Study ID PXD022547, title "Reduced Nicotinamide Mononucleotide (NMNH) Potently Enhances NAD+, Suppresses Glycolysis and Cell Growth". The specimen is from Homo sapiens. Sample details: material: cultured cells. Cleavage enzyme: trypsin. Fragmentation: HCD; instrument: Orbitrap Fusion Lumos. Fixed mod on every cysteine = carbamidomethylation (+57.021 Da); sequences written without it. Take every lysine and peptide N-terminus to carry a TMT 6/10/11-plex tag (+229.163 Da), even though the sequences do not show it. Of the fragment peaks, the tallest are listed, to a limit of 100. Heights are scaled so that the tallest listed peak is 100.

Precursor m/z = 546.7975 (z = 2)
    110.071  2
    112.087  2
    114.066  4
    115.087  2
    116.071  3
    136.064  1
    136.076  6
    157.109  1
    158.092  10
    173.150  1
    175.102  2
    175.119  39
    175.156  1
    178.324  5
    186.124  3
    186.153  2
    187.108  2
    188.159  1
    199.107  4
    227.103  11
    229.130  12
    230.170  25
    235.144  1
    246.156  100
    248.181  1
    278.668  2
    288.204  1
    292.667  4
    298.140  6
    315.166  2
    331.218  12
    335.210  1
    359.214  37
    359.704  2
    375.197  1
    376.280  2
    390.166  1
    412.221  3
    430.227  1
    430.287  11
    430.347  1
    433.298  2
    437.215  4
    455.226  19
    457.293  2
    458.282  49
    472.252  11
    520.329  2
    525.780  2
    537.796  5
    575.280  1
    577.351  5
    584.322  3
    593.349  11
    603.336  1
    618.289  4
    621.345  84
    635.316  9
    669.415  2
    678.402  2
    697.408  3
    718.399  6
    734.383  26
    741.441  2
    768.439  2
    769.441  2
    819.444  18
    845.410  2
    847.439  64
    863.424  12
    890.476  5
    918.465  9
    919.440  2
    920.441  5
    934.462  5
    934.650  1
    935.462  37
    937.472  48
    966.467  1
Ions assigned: [(112.09, "R-NH3 immonium"), (136.08, "Y immonium"), (157.11, "y1-H2O"), (158.09, "y1-NH3"), (175.12, "y1"), (199.11, "PE-CO internal"), (227.10, "PE internal"), (229.13, "y2-NH3"), (230.17, "tag ion"), (246.16, "y2"), (298.14, "PEA internal"), (331.22, "a1"), (359.21, "b1"), (375.20, "y3"), (390.17, "YPE internal"), (430.29, "a2"), (455.23, "y4-NH3"), (458.28, "b2"), (472.25, "y4"), (537.80, "prec-H2O^2"), (593.35, "a3"), (603.34, "b3-H2O"), (618.29, "y5-NH3"), (621.35, "b3"), (635.32, "y5"), (718.40, "b4"), (734.38, "y6"), (819.44, "a5"), (847.44, "b5")]
Top hit: EVYPEAR, probability 99%
PTMs: only the fixed ones | Monoisotopic mass: 1091.5814 Da | Mass error: -0.9 ppm | Matched intensity: 73% | Backbone bonds with an ion: 6 of 6 | Order taken from the database: none